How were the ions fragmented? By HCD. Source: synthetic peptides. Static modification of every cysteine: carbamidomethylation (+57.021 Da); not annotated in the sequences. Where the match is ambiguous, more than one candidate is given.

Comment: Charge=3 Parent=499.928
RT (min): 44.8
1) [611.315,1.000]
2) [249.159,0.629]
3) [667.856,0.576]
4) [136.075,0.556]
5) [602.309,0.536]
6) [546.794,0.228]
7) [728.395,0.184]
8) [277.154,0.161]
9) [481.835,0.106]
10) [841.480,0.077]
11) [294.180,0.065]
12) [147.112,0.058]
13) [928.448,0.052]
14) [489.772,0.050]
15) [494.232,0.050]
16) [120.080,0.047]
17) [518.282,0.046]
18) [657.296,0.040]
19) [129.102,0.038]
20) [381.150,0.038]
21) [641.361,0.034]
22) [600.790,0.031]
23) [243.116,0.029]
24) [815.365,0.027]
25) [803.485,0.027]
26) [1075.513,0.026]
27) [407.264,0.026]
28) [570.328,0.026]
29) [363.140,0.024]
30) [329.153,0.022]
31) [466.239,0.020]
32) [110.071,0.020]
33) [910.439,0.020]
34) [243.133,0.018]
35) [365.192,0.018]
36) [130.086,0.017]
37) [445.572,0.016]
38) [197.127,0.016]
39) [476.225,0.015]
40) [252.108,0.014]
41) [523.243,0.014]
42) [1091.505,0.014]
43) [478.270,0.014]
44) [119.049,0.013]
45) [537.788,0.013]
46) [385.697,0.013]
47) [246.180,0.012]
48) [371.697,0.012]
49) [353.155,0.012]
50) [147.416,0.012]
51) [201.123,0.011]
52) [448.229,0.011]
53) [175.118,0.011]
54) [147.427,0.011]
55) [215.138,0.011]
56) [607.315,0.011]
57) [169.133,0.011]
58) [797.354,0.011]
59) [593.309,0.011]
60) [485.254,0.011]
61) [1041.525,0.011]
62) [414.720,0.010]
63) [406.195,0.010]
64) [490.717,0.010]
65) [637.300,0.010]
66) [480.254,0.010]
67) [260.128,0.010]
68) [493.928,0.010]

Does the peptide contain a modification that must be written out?
No reportable modification.

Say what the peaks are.
y1 = 147.112, y2 = 294.180, y3 = 407.264, y4 = 570.328, y5 = 641.361, y6 = 728.395, y7 = 841.480, y8^2+ = 489.772, y9^2+ = 518.282, y10^2+ = 546.794, y11^2+ = 611.315, y12^2+ = 667.856, y12^3+ = 445.572, b2 = 277.154, b3 = 406.195, b6 = 657.296, b6^2+ = 329.153, b7^2+ = 385.697, b9 = 928.448, b10 = 1091.505, y1-H2O = 129.102, y1-NH3 = 130.086, y10-H2O^2+ = 537.788, y11-H2O^2+ = 602.309, b9-H2O = 910.439, a2 = 249.159, precursor-H2O^3+ = 493.928, int. IS = 201.123, int. LE-CO = 215.138, int. LE = 243.133, int. GGH = 252.108, int. GGHI = 365.192, int. EGGH = 381.150, immonium H = 110.071, immonium F = 120.080, immonium Y = 136.075

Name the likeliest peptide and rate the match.
YLEGGHISAYLFK
Match confidence: near certain, 99%